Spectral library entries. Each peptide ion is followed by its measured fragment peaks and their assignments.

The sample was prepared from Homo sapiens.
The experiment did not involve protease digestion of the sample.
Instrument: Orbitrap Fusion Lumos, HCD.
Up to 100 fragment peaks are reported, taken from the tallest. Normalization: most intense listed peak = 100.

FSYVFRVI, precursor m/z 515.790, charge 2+
117.05 (int. 3);
118.09 (int. 2);
120.08 (int. 76) [immonium F];
123.12 (int. 6);
129.10 (int. 2);
132.10 (int. 4) [y1];
133.09 (int. 6);
136.08 (int. 55) [immonium Y];
159.06 (int. 3);
159.09 (int. 2);
162.09 (int. 9);
166.05 (int. 3);
173.13 (int. 2);
177.11 (int. 3);
178.22 (int. 4);
181.06 (int. 2);
184.07 (int. 2);
184.17 (int. 2);
187.11 (int. 8);
189.10 (int. 3);
190.05 (int. 3);
196.22 (int. 2);
197.13 (int. 2);
197.15 (int. 2);
201.12 (int. 3);
207.10 (int. 2);
207.11 (int. 46) [a2];
214.10 (int. 1);
215.10 (int. 6);
215.14 (int. 10);
217.10 (int. 4) [b2-18];
219.13 (int. 3);
223.11 (int. 7) [SY-28 internal];
227.10 (int. 3);
229.12 (int. 2);
229.15 (int. 2);
231.17 (int. 3) [y2];
233.16 (int. 3);
235.11 (int. 23) [b2];
235.14 (int. 15) [YV-28 internal];
239.15 (int. 2);
251.10 (int. 3) [SY internal];
263.07 (int. 2);
263.14 (int. 5) [YV internal];
265.12 (int. 2);
280.10 (int. 4);
284.13 (int. 2);
286.14 (int. 4);
287.15 (int. 3);
320.13 (int. 2);
326.21 (int. 4);
351.12 (int. 2);
357.18 (int. 2);
360.14 (int. 2);
360.17 (int. 42);
370.08 (int. 2);
370.25 (int. 2) [y3-17];
375.18 (int. 3);
380.16 (int. 14) [b3-18];
386.17 (int. 4);
386.22 (int. 3);
387.27 (int. 7) [y3];
392.15 (int. 3);
398.07 (int. 2);
398.17 (int. 6) [b3];
398.74 (int. 2) [y6^2+];
410.14 (int. 2);
427.17 (int. 2);
441.33 (int. 8);
456.32 (int. 11);
458.22 (int. 2);
458.69 (int. 2);
469.24 (int. 2);
471.17 (int. 2);
480.18 (int. 4);
498.14 (int. 7);
501.02 (int. 2);
506.78 (int. 2) [parent-18^2+];
521.24 (int. 2);
534.29 (int. 3);
534.34 (int. 70) [y4];
549.28 (int. 2);
566.31 (int. 3) [YVFR internal];
620.31 (int. 12);
633.41 (int. 74) [y5];
637.38 (int. 2);
653.34 (int. 2);
665.38 (int. 4);
683.39 (int. 2);
717.36 (int. 3);
796.47 (int. 100) [y6];
800.41 (int. 4) [b6];
803.44 (int. 2);
865.50 (int. 6) [y7-18];
871.48 (int. 2);
883.50 (int. 65) [y7];
883.60 (int. 3);
893.49 (int. 5);
899.47 (int. 2);
917.53 (int. 2)
ID confidence: 99%

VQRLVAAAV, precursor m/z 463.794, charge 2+
110.07 (int. 3);
115.09 (int. 5) [AA-28 internal];
118.09 (int. 32) [y1];
120.08 (int. 2);
129.07 (int. 1);
129.10 (int. 21);
132.10 (int. 2);
133.09 (int. 8);
136.08 (int. 2);
143.08 (int. 10) [AA internal];
143.12 (int. 9);
159.08 (int. 2);
169.10 (int. 2);
171.11 (int. 4) [y2-18];
177.11 (int. 3);
185.16 (int. 2) [LV-28 internal];
189.12 (int. 34) [y2];
197.13 (int. 1);
213.16 (int. 2) [LV internal];
214.12 (int. 3) [AAA internal];
216.12 (int. 2);
216.13 (int. 4);
235.17 (int. 1);
240.10 (int. 3);
242.15 (int. 2) [y3-18];
242.19 (int. 2);
246.18 (int. 4);
260.16 (int. 2) [y3];
263.66 (int. 2);
270.68 (int. 2);
284.68 (int. 3);
284.70 (int. 6);
291.04 (int. 2);
298.70 (int. 2) [b5^2+];
299.18 (int. 3);
303.65 (int. 2);
306.20 (int. 5);
308.07 (int. 1);
311.71 (int. 1);
313.19 (int. 2) [y4-18];
320.20 (int. 5);
320.22 (int. 8);
334.22 (int. 5) [b6^2+];
341.72 (int. 7);
342.02 (int. 1);
342.18 (int. 2);
347.22 (int. 4);
355.74 (int. 10);
359.03 (int. 3);
359.27 (int. 1);
360.03 (int. 5);
361.03 (int. 4);
369.73 (int. 4) [b7^2+];
371.23 (int. 4);
373.12 (int. 2);
384.23 (int. 6) [b3];
391.26 (int. 3);
391.74 (int. 1);
414.25 (int. 3);
430.09 (int. 3);
431.09 (int. 4);
442.30 (int. 2);
454.78 (int. 2);
455.23 (int. 2);
455.27 (int. 5);
469.32 (int. 3) [a4];
472.35 (int. 1);
480.29 (int. 1) [b4-17];
497.32 (int. 7) [b4];
511.33 (int. 1);
526.31 (int. 4);
540.32 (int. 2);
540.36 (int. 1);
550.30 (int. 6);
568.31 (int. 8);
568.36 (int. 6);
568.39 (int. 7) [a5];
596.39 (int. 15) [b5];
597.35 (int. 4);
606.30 (int. 4);
629.40 (int. 2);
639.39 (int. 15);
639.44 (int. 4);
640.40 (int. 3);
653.40 (int. 3);
663.38 (int. 2);
666.44 (int. 1);
667.43 (int. 42) [b6];
677.34 (int. 2);
681.39 (int. 8);
693.45 (int. 2);
695.35 (int. 2);
699.45 (int. 6) [y7];
710.48 (int. 28);
721.44 (int. 2) [b7-17];
737.48 (int. 1);
738.46 (int. 100) [b7];
781.50 (int. 34) [a8];
809.50 (int. 72) [b8];
827.50 (int. 7) [y8]
ID confidence: 99%